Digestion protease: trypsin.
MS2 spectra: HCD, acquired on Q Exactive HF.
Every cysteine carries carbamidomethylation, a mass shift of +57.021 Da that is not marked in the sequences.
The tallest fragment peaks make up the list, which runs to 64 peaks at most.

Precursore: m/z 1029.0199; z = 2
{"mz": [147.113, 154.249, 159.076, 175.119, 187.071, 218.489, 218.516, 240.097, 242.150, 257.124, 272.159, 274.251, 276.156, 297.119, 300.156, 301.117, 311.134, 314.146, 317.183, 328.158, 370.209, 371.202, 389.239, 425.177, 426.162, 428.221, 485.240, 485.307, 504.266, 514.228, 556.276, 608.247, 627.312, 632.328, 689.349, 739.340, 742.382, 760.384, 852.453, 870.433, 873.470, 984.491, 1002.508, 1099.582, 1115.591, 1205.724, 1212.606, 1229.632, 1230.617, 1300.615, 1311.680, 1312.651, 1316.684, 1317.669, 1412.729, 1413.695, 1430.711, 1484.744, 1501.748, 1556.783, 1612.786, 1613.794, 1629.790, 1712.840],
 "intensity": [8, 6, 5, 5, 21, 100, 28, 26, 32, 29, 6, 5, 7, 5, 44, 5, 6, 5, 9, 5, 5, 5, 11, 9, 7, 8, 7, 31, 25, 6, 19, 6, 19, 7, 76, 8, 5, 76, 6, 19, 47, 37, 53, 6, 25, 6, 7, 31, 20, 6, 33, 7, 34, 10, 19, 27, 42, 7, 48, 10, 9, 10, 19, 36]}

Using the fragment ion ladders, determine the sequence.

For the precursor at m/z 1029.0199 in charge state 2+, the neutral mass is 2056.025 Da.

y series | from C-terminus | start H2O + H+ (19.018):
y1 147.113: +128.095 = K
y2 276.156: +129.043 = E
y3 389.239: +113.083 = L/I
y4 504.266: +115.027 = D
y5 632.328: +128.062 = Q
y6 689.349: +57.021 = G
y7 760.384: +71.035 = A
y8 873.470: +113.086 = L/I
y9 1002.508: +129.038 = E
y10 1115.591: +113.083 = L/I
y11 1229.632: +114.041 = N
y12 1316.684: +87.052 = S
y13 1430.711: +114.027 = N
y14 1501.748: +71.037 = A
y15 1629.790: +128.042 = Q
Remainder from the last y ion to MH+: 427.24 = a gap, not read here

b-ion series, N-terminus onward, starting at 1.007 (a proton):
b(n) 187.071: +186.064 = perhaps W, or A + D, or E + G (order unknown)
b(n) 300.156: +113.085 = L/I
b(n) 428.221: +128.065 = Q
b(n) 556.276: +128.055 = Q
b(n) 627.312: +71.036 = A

Result: [186.064 Da]LQQANSNLELAGQDLEK, incomplete where a mass is shown. I and L are not distinguished.

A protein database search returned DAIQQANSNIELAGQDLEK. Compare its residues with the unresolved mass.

DA weighs 186.064, for the gap of 186.064.
Its calculated mass is 2056.007 Da, and the precursor gives 2056.025.

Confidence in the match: fairly high, 90%
Peak identities:
689.349  y6
760.384  y7
1002.508  y9
1501.748  y14
873.470  y8
300.156  b3
1430.711  y13
984.491  y9-H2O
1316.684  y12
242.150  internal IQ
1229.632  y11
257.124  internal QQ
1413.695  y13-NH3
1115.591  y10
504.266  y4
187.071  b2
870.433  y16-H2O²⁺
556.276  b5
627.312  b6
1629.790  y15
389.239  y3
1613.794  y15-NH3 iso1
1612.786  y15-NH3
428.221  b4
147.113  y1
632.328  y5
1484.744  y14-NH3
1212.606  y11-NH3
276.156  y2
272.159  a3
159.076  a2
370.209  internal IQQ
314.146  internal QAN
742.382  y7-H2O